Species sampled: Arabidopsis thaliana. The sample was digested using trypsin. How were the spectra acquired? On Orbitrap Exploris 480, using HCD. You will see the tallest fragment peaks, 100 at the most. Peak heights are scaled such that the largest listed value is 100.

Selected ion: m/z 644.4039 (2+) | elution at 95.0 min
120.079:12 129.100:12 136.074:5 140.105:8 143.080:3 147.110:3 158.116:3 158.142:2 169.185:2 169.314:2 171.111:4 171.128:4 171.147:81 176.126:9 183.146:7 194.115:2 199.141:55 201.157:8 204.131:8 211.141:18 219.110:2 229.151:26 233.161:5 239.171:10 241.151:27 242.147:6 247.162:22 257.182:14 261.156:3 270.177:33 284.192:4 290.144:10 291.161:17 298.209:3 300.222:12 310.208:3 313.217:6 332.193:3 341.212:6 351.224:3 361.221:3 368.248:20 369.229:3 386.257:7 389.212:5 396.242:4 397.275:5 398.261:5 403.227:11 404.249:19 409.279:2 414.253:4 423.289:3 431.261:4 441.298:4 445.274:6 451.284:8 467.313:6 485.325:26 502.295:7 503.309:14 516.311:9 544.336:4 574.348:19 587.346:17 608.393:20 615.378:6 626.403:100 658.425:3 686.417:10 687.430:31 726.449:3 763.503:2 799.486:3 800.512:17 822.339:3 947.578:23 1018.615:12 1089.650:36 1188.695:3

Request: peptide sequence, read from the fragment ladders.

For the precursor at m/z 644.4039 in charge state 2+, the neutral mass is 1286.793 Da.

Start at 19.018 (water plus a proton) and follow the y series from the C-terminus:
y1 147.110: +128.092 = K
y2 204.131: +57.021 = G
y3 291.161: +87.030 = S
y5 503.309: +212.148 = a gap that could be L/I + V
y6 574.348: +71.039 = A
y7 687.430: +113.082 = L/I
y8 800.512: +113.082 = L/I
y9 947.578: +147.066 = F
y10 1018.615: +71.037 = A
y11 1089.650: +71.035 = A
Final y -> MH+: 198.15 = a gap consistent with V + V

From a start of one proton (1.007), the b ions read from the N-terminal end:
b2 199.141: +198.134 = a gap consistent with V + V
b3 270.177: +71.036 = A
b4 341.212: +71.035 = A

That gives {198.134}AAFLLA{212.148}SGK; these steps do not settle the rest. Each L may be isoleucine.

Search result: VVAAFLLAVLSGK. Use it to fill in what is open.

- VV: calculated 198.137, observed 198.134
- VL: calculated 212.152, observed 212.148
Calculated mass 1286.796 Da; observed 1286.793 Da.

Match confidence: 99%
Peak assignments: {"y1 +K": 147.110, "y2 +G": 204.131, "y3 +S": 291.161, "y5 +VL": 503.309, "y6 +A": 574.348, "y7 +L": 687.430, "y8 +L": 800.512, "y9 +F": 947.578, "y10 +A": 1018.615, "y11 +A": 1089.650, "b2 +VV": 199.141, "b3 +A": 270.177, "b4 +A": 341.212, "y1-H2O": 129.100, "a2": 171.147, "a4": 313.217, "int AA": 143.080, "int VA": 171.111, "int AF": 219.110, "int FL-CO": 233.161, "int VAA": 242.147, "int FL": 261.156, "int LAV": 284.192, "int AAF": 290.144, "int LLA": 298.209, "int AFL": 332.193, "int VAAF": 389.212, "int LLAV": 397.275, "int AAFL": 403.227, "int AFLL": 445.274, "imm F": 120.079}